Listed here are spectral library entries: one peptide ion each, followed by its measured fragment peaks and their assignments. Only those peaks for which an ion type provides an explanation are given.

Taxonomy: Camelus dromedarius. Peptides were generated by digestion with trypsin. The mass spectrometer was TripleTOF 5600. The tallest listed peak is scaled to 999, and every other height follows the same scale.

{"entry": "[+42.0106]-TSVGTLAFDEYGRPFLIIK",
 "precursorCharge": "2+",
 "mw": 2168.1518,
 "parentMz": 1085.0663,
 "ms2": {"312.151": [108, "b(3)-H2O+"], "330.164": [298, "b(3)+"], "358.209": [145, "PFL internal"], "369.169": [117, "b(4)-H2O+"], "387.188": [452, "b(4)+"], "470.215": [705, "b(5)-H2O+"], "488.229": [578, "b(5)+"], "583.303": [479, "b(6)-H2O+"], "601.303": [175, "b(6)+"], "654.338": [145, "b(7)-H2O+"], "672.346": [507, "b(7)+"], "730.481": [273, "y(6)+"], "943.604": [572, "y(8)+"], "946.488": [145, "b(17)-H2O++"], "955.473": [145, "b(17)++"], "1089.608": [217, "y(9)-NH3+"], "1106.643": [356, "y(9)+"], "1235.701": [999, "y(10)+"], "1350.721": [500, "y(11)+"], "1439.664": [715, "b(13)+"], "1479.790": [72, "y(12)-H2O+"], "1497.782": [777, "y(12)+"], "1568.863": [167, "y(13)+"]}}
Probability correct: 0.99

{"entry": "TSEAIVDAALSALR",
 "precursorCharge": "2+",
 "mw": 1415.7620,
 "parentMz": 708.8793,
 "ms2": {"171.076": [31, "b(2)-H2O+"], "189.085": [33, "b(2)+"], "201.084": [26, "EA internal"], "217.077": [16, "SE internal"], "300.118": [127, "b(3)-H2O+"], "318.129": [72, "b(3)+"], "359.237": [53, "y(3)+"], "371.150": [93, "b(4)-H2O+"], "389.163": [287, "b(4)+"], "401.203": [16, "SEAI internal"], "413.232": [14, "EAIV internal"], "446.267": [132, "y(4)+"], "474.245": [106, "a(5)+"], "484.233": [82, "b(5)-H2O+"], "502.246": [215, "b(5)+"], "559.352": [125, "y(5)+"], "583.298": [51, "b(6)-H2O+"], "601.314": [85, "b(6)+"], "614.847": [14, "y(12)++"], "630.386": [155, "y(6)+"], "700.373": [27, "precursor-NH3++"], "701.420": [177, "y(7)+"], "716.337": [60, "b(7)+"], "769.372": [13, "b(8)-H2O+"], "787.373": [36, "b(8)+"], "798.429": [15, "y(8)-H2O+"], "816.449": [580, "y(8)+"], "840.406": [23, "b(9)-H2O+"], "858.418": [63, "b(9)+"], "897.512": [18, "y(9)-H2O+"], "915.515": [999, "y(9)+"], "971.495": [66, "b(10)+"], "1028.600": [315, "y(10)+"], "1058.516": [44, "b(11)+"], "1099.632": [190, "y(11)+"], "1111.547": [20, "b(12)-H2O+"], "1228.669": [76, "y(12)+"], "1242.627": [20, "b(13)+"]}}
Probability correct: 0.99